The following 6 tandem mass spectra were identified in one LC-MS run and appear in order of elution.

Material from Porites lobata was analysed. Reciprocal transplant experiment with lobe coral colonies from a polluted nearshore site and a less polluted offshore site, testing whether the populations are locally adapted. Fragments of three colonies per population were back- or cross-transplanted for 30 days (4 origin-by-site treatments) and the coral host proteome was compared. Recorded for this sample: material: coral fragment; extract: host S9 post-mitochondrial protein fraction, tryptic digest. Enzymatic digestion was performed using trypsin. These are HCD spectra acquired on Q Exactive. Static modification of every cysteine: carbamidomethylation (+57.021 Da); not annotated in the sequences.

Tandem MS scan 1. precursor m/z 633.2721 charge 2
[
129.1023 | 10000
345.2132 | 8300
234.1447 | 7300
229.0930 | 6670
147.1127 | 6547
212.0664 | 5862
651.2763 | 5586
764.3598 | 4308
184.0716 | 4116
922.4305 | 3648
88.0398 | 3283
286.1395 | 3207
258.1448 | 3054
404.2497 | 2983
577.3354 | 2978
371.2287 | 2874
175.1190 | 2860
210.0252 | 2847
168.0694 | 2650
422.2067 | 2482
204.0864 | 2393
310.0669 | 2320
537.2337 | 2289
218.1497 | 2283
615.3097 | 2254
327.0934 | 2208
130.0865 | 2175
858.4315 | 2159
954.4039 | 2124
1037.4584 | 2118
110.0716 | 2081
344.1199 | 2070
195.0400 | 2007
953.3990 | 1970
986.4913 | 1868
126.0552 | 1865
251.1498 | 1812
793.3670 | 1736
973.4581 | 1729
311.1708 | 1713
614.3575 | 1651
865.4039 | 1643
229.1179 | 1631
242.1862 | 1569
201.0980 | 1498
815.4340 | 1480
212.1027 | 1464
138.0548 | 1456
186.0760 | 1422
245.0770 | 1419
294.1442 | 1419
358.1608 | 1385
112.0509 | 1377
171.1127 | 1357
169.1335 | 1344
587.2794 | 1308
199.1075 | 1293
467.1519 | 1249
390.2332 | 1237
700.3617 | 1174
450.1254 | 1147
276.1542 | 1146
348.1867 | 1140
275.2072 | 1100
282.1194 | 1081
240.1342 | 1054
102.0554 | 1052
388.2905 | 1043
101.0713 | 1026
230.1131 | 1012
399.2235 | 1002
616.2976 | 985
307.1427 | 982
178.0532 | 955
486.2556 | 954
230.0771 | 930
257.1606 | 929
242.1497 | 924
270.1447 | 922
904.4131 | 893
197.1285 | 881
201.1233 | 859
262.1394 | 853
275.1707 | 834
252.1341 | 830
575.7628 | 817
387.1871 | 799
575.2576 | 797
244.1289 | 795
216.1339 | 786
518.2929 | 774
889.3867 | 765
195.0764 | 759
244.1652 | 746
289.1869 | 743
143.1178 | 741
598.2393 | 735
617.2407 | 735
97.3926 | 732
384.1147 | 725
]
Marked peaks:
147.11,y1 +K
275.17,y2 +Q
422.21,y3 +M[+15.9949]
537.23,y4 +D
651.28,y5 +N
764.36,y6 +L
865.40,y7 +T
922.43,y8 +G
1037.46,y9 +D
229.09,b2 +NN
344.12,b3 +D
129.10,y1-H2O
130.09,y1-NH3
257.16,y2-H2O
258.14,y2-NH3
587.28,y5-CH4SO
700.36,y6-CH4SO
858.43,y8-CH4SO
904.41,y8-H2O
973.46,y9-CH4SO
212.07,b2-NH3
327.09,b3-NH3
384.11,b4-NH3
201.10,a2
387.19,internal-DGTL
88.04,immonium D
101.07,immonium Q
Sequence: NNDGTLNDM[+15.9949]QK (prob. 0.90)
Mods: oxidation on M9; Bond coverage: 9 of 10; Residues whose order the peaks leave open: none

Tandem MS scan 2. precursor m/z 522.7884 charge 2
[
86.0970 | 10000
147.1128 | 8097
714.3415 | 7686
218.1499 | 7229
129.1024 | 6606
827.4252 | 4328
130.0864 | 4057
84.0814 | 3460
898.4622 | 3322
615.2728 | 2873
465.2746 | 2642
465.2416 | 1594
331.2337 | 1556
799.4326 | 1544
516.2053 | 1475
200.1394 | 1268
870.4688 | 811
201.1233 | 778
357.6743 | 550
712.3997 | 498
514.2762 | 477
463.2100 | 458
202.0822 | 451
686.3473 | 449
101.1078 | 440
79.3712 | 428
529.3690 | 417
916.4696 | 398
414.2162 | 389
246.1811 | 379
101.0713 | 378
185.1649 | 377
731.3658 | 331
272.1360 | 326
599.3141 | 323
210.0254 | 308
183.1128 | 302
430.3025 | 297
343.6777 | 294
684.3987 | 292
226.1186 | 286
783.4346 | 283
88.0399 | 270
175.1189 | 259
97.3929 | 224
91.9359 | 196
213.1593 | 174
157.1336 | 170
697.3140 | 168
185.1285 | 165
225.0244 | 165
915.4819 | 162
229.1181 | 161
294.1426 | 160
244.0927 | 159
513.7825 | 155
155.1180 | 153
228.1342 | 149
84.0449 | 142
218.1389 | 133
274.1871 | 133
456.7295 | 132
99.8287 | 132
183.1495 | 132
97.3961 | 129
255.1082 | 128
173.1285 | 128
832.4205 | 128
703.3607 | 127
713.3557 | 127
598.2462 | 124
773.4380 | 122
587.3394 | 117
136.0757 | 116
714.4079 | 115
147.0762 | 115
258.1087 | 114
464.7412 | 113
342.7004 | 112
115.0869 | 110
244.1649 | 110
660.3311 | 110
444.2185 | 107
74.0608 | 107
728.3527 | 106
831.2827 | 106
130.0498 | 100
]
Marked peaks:
147.11,y1 +K
218.15,y2 +A
331.23,y3 +I
430.30,y4 +V
529.37,y5 +V
773.44,y7 +ED
465.27,y8(2+) +R
272.14,b2 +DR
516.21,b4 +ED
615.27,b5 +V
714.34,b6 +V
357.67,b6(2+)
827.43,b7 +I
414.22,b7(2+)
898.46,b8 +A
129.10,y1-H2O
130.09,y1-NH3
200.14,y2-H2O
201.12,y2-NH3
255.11,b2-NH3
598.25,b5-NH3
697.31,b6-NH3
88.04,a1
686.35,a6
799.43,a7
870.47,a8
513.78,parent-H2O(2+)
514.28,parent-NH3(2+)
157.13,internal-IA-CO
185.13,internal-IA
185.16,internal-VI-CO
213.16,internal-VI
84.04,immonium E-H2O
84.08,immonium K-NH3
86.10,immonium L/I
101.11,immonium K
Sequence: DREDVVIAK (prob. 0.99)
Mods: none; Bond coverage: 7 of 8; Residues whose order the peaks leave open: E3-D4

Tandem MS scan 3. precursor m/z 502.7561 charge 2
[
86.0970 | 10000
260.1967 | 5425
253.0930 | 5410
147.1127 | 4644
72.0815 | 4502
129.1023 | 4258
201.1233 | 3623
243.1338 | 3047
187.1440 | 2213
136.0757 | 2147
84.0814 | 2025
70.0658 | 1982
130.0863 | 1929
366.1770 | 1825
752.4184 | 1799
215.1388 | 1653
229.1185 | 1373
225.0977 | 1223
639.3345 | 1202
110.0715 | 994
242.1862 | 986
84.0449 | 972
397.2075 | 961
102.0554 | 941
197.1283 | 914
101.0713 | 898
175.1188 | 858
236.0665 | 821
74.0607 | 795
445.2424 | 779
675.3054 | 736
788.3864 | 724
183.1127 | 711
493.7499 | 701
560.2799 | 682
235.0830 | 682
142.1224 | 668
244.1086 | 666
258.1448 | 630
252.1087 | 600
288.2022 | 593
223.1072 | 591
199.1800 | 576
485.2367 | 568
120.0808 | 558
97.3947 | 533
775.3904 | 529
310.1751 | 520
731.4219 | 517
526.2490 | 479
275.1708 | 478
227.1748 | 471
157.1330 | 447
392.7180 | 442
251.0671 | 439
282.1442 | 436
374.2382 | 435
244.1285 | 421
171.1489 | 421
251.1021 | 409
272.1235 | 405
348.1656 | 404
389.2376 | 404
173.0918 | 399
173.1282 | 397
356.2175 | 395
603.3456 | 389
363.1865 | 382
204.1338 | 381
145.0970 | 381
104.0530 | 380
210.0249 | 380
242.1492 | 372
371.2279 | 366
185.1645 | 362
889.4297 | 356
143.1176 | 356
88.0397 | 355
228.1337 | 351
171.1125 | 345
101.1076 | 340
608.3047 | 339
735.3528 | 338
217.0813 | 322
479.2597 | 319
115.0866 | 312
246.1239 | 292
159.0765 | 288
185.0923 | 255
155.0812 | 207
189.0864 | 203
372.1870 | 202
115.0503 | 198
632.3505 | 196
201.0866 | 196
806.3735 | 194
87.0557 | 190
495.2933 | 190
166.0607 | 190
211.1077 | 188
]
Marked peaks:
147.11,y1 +K
310.18,y2 +Y
397.21,y3 +S
526.25,y4 +E
639.33,y5 +I
752.42,y6 +L
445.24,y7(2+) +H
253.09,b2 +DH
366.18,b3 +L
479.26,b4 +I
608.30,b5 +E
129.10,y1-H2O
130.09,y1-NH3
235.08,b2-H2O
88.04,a1
225.10,a2
493.75,parent-H2O(2+)
356.22,internal-LIE
84.04,immonium E-H2O
84.08,immonium K-NH3
86.10,immonium L/I
101.11,immonium K
102.06,immonium E
110.07,immonium H
136.08,immonium Y
Sequence: DHLIESYK (prob. 0.99)
Mods: none; Bond coverage: 7 of 7; Residues whose order the peaks leave open: none

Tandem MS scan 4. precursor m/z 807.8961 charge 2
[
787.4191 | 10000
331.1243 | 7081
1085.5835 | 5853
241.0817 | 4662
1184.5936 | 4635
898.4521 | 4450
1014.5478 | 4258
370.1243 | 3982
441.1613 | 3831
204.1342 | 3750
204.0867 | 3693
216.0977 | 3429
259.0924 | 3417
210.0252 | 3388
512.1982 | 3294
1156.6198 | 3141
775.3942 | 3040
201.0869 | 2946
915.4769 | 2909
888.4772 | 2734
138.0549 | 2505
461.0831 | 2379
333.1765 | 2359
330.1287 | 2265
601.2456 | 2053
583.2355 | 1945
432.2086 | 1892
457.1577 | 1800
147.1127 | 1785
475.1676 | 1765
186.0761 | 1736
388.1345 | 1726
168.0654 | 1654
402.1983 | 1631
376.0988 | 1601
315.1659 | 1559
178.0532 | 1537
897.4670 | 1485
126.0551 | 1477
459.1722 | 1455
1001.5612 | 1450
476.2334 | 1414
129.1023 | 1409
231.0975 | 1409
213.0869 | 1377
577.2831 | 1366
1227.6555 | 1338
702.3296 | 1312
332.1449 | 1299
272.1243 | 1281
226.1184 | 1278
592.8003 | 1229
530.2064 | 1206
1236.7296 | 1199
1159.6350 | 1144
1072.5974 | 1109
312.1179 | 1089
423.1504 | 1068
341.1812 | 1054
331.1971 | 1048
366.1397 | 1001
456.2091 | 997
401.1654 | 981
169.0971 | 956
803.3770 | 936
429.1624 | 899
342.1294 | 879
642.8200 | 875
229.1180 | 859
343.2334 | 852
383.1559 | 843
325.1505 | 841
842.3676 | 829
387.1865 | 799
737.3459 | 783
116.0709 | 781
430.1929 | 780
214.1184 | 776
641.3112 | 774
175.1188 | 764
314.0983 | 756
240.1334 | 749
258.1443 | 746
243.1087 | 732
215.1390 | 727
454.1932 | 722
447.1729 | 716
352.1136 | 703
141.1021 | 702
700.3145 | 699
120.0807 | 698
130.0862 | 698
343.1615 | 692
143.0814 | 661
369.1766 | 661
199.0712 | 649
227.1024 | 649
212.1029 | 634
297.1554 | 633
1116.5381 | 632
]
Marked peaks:
147.11,y1 +K
476.23,y4 +AEE
577.28,y5 +T
787.42,y7 +PL
915.48,y8 +Q
1014.55,y9 +V
1085.58,y10 +A
1156.62,y11 +A
1227.66,y12 +A
259.09,b2 +EE
388.13,b3 +E
459.17,b4 +A
530.21,b5 +A
601.25,b6 +A
700.31,b7 +V
129.10,y1-H2O
130.09,y1-NH3
258.14,y2-H2O
387.19,y3-H2O
897.47,y8-H2O
898.45,y8-NH3
241.08,b2-H2O
370.12,b3-H2O
441.16,b4-H2O
512.20,b5-H2O
583.24,b6-H2O
231.10,a2
214.12,internal-AAA
272.12,internal-EAA
312.12,internal-EEA-H2O
330.13,internal-EEA
343.16,internal-EAAA
401.17,internal-EEAA
641.31,internal-PLTAEE
Sequence: EEEAAAVQPLTAEEK (prob. 0.99)
Mods: none; Bond coverage: 10 of 14; Residues whose order the peaks leave open: P9-L10, A12-E14
Probably co-isolated: LTNQSAIIGSQVEQK/2 at m/z 808.44, with b2 215.14, y7 775.39, y8 888.48, y9 1001.56, y10 1072.60, y11 1159.64

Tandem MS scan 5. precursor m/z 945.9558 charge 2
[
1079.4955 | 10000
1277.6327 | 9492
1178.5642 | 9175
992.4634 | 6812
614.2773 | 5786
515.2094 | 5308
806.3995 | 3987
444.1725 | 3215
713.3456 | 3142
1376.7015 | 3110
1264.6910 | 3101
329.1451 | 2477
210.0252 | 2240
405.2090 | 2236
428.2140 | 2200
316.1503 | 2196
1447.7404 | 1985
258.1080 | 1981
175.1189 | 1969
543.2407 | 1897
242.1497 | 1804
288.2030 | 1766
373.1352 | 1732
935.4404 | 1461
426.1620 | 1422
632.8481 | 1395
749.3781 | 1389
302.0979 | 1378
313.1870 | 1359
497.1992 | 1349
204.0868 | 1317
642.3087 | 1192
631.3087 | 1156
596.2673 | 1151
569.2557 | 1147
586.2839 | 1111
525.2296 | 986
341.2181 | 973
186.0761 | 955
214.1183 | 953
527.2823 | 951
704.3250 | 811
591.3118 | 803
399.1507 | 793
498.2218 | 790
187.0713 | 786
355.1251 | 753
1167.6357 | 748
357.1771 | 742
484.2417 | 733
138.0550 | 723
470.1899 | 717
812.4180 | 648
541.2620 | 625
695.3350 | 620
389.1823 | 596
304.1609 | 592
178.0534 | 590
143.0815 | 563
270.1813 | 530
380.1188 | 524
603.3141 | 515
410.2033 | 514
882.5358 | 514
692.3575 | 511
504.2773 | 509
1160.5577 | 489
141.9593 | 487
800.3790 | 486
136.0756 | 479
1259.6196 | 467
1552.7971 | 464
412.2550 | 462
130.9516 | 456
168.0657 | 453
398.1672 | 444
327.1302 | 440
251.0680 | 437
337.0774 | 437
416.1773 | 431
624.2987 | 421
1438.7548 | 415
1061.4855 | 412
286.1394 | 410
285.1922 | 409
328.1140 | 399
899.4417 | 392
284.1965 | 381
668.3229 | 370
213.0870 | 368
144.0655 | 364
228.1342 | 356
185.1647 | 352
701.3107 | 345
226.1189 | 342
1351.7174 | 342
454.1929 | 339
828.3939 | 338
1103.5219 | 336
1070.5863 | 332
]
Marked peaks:
175.12,y1 +R
304.16,y2 +E
405.21,y3 +T
504.28,y4 +V
591.31,y5 +S
692.36,y6 +T
749.38,y7 +G
806.40,y8 +G
935.44,y9 +E
992.46,y10 +G
1079.50,y11 +S
1178.56,y12 +V
1277.63,y13 +V
1376.70,y14 +V
1447.74,y15 +A
187.07,b2 +AD
302.10,b3 +D
373.14,b4 +A
444.17,b5 +A
515.21,b6 +A
614.28,b7 +V
713.35,b8 +V
812.42,b9 +V
899.44,b10 +S
1061.49,y11-H2O
1160.56,y12-H2O
1259.62,y13-H2O
355.13,b4-H2O
426.16,b5-H2O
497.20,b6-H2O
596.27,b7-H2O
695.34,b8-H2O
416.18,a5
586.28,a7
143.08,internal-AA
214.12,internal-AAA
242.15,internal-AAV
258.11,internal-DAA
270.18,internal-AVV
313.19,internal-AAAV
329.15,internal-DAAA
341.22,internal-AAVV
Sequence: ADDAAAVVVSGEGGTSVTER (prob. 0.99)
Mods: none; Bond coverage: 18 of 19; Residues whose order the peaks leave open: A1-D2

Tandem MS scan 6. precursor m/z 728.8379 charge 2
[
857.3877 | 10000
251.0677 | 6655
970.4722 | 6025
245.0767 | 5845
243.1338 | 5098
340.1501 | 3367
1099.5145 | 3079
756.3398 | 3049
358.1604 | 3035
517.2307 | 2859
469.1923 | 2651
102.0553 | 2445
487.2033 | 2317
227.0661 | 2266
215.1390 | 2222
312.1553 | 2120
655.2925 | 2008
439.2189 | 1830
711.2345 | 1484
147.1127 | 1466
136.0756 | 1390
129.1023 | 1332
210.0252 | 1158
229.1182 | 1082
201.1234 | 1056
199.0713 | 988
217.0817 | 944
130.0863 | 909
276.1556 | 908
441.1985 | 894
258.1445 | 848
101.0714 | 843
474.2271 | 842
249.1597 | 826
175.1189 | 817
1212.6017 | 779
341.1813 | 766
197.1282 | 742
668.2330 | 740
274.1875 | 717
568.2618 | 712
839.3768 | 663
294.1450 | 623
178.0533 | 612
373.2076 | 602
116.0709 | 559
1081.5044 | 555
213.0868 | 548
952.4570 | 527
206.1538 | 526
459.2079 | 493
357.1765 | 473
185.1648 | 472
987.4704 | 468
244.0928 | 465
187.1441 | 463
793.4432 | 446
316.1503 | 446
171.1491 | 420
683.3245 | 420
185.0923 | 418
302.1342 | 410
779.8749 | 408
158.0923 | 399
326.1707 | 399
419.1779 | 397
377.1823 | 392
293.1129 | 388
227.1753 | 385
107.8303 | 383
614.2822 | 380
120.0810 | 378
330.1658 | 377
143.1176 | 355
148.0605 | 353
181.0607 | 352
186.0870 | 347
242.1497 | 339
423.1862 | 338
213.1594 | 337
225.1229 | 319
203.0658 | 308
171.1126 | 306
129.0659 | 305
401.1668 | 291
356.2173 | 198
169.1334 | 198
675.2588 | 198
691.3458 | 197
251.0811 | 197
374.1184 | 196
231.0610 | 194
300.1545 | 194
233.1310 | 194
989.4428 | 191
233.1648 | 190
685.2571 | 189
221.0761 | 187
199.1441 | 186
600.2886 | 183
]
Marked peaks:
147.11,y1 +K
276.16,y2 +E
439.22,y3 +Y
568.26,y4 +E
655.29,y5 +S
756.34,y6 +T
857.39,y7 +T
970.47,y8 +I
1099.51,y9 +E
1212.60,y10 +L
245.08,b2 +ED
358.16,b3 +L
487.20,b4 +E
600.29,b5 +I
129.10,y1-H2O
130.09,y1-NH3
258.14,y2-H2O
839.38,y7-H2O
952.46,y8-H2O
1081.50,y9-H2O
227.07,b2-H2O
340.15,b3-H2O
469.19,b4-H2O
683.32,b6-H2O
102.06,a1
217.08,a2
330.17,a3
459.21,a4
187.14,internal-IT-CO
197.13,internal-IT-H2O
201.12,internal-DL-CO
215.14,internal-IT
225.12,internal-LE-H2O
229.12,internal-DL
243.13,internal-LE
293.11,internal-EY
356.22,internal-LEI
419.18,internal-TTSE
136.08,immonium Y
Sequence: EDLEITTSEYEK (prob. 0.99)
Mods: none; Bond coverage: 10 of 11; Residues whose order the peaks leave open: E1-D2